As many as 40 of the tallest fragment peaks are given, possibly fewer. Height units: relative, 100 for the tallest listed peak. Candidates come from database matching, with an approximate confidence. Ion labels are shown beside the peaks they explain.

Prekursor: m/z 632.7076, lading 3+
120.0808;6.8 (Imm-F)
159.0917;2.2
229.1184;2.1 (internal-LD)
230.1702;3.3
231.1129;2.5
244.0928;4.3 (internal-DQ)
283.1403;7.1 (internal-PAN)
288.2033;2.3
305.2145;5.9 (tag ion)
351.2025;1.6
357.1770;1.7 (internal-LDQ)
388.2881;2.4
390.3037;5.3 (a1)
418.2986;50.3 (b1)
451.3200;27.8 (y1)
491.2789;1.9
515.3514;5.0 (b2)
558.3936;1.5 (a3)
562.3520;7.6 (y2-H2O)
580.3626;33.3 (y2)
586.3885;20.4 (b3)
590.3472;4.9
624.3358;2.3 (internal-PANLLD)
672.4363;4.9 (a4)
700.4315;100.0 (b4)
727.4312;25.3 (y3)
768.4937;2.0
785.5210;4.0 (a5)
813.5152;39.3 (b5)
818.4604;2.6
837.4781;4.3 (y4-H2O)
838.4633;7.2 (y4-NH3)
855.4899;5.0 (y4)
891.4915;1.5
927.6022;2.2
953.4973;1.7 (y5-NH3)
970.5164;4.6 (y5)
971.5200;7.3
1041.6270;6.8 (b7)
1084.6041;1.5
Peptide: [+304.2071]-IPANLLDQFEK[+304.2071]
Est. probability: 50%
Other candidates: [+304.2071]-LPANLLDQFEK[+304.2071], 50%
Mass alone cannot separate the I and L versions.

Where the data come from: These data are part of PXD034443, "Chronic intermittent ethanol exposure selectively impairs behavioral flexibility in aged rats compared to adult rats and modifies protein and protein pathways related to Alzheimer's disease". In terms of species, the sample is from Rattus norvegicus. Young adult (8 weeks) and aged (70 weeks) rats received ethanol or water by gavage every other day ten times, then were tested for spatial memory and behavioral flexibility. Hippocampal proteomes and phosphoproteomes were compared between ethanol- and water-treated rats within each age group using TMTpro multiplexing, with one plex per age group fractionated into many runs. Proteins were cut into peptides with trypsin. These spectra were measured on Q Exactive HF.